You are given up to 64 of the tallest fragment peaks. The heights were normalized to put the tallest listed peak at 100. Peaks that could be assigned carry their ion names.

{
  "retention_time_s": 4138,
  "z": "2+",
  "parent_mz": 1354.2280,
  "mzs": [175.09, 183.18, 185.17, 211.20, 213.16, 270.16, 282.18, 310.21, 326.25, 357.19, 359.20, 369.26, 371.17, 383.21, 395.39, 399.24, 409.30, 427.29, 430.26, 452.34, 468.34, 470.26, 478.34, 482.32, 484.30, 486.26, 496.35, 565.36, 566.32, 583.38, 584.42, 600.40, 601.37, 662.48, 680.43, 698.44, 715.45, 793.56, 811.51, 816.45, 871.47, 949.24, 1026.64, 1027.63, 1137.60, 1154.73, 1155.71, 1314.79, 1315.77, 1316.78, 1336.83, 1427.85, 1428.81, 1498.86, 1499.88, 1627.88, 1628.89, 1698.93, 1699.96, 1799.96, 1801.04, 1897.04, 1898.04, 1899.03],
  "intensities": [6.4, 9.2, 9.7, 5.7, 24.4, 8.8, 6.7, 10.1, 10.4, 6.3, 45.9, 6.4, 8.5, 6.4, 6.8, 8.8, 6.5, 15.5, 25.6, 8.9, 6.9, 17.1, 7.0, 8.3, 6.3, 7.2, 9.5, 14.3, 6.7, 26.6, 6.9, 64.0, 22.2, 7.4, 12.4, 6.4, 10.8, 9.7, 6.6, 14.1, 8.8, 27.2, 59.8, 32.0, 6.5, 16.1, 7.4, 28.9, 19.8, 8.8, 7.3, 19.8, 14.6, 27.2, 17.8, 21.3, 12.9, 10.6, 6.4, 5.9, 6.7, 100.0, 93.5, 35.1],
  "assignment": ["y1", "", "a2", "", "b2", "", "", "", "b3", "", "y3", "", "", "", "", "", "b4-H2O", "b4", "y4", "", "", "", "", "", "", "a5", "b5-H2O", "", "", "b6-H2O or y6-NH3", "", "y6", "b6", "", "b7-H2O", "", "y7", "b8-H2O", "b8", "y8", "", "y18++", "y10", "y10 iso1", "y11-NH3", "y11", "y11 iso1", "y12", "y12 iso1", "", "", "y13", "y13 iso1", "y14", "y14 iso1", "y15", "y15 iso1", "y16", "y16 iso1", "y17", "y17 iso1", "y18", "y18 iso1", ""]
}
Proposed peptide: VLLTSSPIPTAEALC(+57.02)QPLTDGLAPSR (very strong)
Calculated monoisotopic mass: 2706.4262 Da | Error: +5.6 ppm | Share of listed intensity explained: 78% | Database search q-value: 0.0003 | Source protein: REH2 DRSM domain-containing protein (Tb03.26J7.370, Q580M1) | Precursor neutral mass: 2706.441 Da | Order not fixed by the main ion series: V1-L2, P7-I8, P17-L18, G21-L22, P24-S25

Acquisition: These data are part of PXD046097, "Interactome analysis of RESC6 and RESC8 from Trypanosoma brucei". The specimen is from Trypanosoma brucei. Experimental condition: strain: procyclic form 29-13; material: mitochondrial extract; extract: streptavidin pulldown of biotinylated proteins; genotype: RESC8-TurboID, RESC14 RNAi. Protein cleavage by trypsin. Instrument used: Orbitrap Fusion Lumos. Fragmentation used: HCD. MS2 resolution: low (0.5 m/z tolerance).